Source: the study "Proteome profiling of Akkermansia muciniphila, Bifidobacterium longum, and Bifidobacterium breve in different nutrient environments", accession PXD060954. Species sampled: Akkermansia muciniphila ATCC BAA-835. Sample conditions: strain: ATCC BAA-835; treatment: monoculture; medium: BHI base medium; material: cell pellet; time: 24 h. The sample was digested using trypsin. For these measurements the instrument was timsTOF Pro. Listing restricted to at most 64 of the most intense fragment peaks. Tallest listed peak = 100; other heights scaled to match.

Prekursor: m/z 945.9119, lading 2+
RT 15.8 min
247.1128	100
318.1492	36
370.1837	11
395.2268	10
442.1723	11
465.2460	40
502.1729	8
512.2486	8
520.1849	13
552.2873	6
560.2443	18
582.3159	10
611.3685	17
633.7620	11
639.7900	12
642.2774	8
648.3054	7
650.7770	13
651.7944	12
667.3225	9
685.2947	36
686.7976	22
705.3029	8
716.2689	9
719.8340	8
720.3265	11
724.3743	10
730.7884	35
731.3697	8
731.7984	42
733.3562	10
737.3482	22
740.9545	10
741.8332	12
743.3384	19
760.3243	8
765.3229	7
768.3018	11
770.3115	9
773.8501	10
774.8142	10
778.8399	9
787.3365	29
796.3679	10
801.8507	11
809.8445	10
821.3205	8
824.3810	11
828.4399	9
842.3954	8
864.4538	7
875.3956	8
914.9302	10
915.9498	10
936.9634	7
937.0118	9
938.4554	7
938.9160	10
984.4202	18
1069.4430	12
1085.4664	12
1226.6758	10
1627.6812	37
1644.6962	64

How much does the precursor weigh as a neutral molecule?
1889.809 Da, where the mass equals 2 times (m/z − 1.00728).

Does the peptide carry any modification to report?
Modified: yes (carbamidomethylation on C9 and carbamidomethylation on C13).

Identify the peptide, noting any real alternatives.
HDIVSNASC[+57.0215]TTNC[+57.0215]LAPM, firm, 99%

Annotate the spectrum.
247.1128  y2+
1644.6962  b15+
465.2460  b4+
1627.6812  b15-NH3+
318.1492  y3+
730.7884  b13++
787.3365  b14++
737.3482  b7+
984.4202  b9+
650.7770  b12++
1085.4664  b10+
720.3265  b7-NH3+
824.3810  b8+
778.8399  b14-NH3++
642.2774  b12-NH3++
705.3029  y6+
648.3054  b6-H2O+
552.2873  b5+

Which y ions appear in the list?
y2, y3 and y6.

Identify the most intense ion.
The peak at m/z 247.1128 is assigned to y2+, which represents the last 2 residues (PM), charge 1+.

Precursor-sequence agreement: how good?
The expected m/z is 945.9108, making the error +1.2 ppm.

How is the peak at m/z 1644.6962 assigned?
m/z 1644.6962 = b15+; the first 15 residues (HDIVSNASCTTNCLA), charge 1+.